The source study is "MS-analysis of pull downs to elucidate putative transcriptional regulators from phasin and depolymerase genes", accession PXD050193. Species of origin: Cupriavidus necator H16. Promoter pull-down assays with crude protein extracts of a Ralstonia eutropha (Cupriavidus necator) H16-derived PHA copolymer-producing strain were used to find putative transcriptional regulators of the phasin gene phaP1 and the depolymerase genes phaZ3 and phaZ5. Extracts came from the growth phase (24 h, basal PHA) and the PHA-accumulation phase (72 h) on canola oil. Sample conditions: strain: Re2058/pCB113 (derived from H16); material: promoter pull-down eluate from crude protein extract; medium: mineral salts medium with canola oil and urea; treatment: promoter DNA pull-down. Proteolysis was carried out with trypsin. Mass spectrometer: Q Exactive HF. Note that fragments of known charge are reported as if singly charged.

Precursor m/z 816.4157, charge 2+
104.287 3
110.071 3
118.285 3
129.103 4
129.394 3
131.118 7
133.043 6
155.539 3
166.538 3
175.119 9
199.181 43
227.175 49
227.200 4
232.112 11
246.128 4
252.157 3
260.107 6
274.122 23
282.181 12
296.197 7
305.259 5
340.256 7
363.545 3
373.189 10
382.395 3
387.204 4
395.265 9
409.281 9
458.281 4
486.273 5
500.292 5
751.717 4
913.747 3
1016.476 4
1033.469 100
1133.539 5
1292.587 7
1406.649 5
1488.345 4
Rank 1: IIIC[Carbamidomethyl]VPC[Carbamidomethyl]GSTQVER 90%
PTMs: carbamidomethylation on C4 and carbamidomethylation on C7
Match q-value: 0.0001
Labelled peaks:
m/z 175.119: y1
m/z 1033.469: y9
m/z 1292.587: y11
m/z 227.175: b2
m/z 340.256: b3
m/z 500.292: b4
m/z 199.181: a2
m/z 232.112: internal C[Carbamidomethyl]V-28
m/z 246.128: internal IC[Carbamidomethyl]-28
m/z 260.107: internal C[Carbamidomethyl]V
m/z 274.122: internal IC[Carbamidomethyl]
m/z 373.189: internal IC[Carbamidomethyl]V
m/z 387.204: internal IIC[Carbamidomethyl]
m/z 486.273: internal IIC[Carbamidomethyl]V
m/z 133.043: C(cam) immonium